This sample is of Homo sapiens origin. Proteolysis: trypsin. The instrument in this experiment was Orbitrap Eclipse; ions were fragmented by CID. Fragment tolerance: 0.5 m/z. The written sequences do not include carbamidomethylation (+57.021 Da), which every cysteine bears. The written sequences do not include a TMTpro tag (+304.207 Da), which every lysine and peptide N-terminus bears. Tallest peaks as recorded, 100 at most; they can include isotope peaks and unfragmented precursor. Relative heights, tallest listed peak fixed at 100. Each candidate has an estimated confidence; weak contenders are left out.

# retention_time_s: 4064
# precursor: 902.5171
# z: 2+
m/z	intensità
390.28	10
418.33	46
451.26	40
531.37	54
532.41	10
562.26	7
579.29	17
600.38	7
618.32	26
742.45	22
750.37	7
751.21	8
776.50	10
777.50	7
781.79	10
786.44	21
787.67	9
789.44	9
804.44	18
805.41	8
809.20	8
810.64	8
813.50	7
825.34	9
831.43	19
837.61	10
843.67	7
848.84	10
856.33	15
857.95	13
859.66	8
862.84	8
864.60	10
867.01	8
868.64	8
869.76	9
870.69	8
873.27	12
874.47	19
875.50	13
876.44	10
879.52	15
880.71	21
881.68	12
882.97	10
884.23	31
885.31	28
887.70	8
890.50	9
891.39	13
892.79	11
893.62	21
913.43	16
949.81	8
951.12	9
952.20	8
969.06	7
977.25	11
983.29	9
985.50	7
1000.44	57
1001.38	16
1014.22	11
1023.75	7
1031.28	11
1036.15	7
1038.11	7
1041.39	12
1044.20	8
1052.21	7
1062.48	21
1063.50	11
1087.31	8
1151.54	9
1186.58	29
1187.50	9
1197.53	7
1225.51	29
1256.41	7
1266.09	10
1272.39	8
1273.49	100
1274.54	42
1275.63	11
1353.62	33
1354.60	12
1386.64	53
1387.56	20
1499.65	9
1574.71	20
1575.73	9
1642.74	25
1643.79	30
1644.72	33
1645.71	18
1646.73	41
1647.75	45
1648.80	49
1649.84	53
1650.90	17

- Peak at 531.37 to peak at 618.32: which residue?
  The gap comes to 86.95. The residue that fits is serine (S), residue mass 87.03.

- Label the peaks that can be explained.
  390.28: a1 | 418.33: b1 | 451.26: y1 | 531.37: b2 | 532.41: b2 M+1 | 562.26: y2-NH3 | 579.29: y2 | 600.38: b3-H2O | 618.32: b3 | 742.45: y3 | 776.50: a4 | 786.44: b4-H2O | 804.44: b4 | 805.41: b4 M+1 | 856.33: y4 | 891.39: b5 | 893.62: precursor-H2O²⁺ | 913.43: y5 | 1000.44: y6 | 1001.38: y6 M+1 | 1062.48: b7 | 1063.50: b7 M+1 | 1186.58: y7 | 1187.50: y7 M+1 | 1197.53: a8 | 1225.51: b8 | 1273.49: y8 | 1274.54: y8 M+1 | 1353.62: b9 | 1354.60: b9 M+1 | 1386.64: y9 | 1387.56: y9 M+1

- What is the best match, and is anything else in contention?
  - LISWSGNYQK | almost certain, 99%

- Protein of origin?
  Echinoderm microtubule-associated protein-like 1 (EML1, O00423), residues 484 to 493.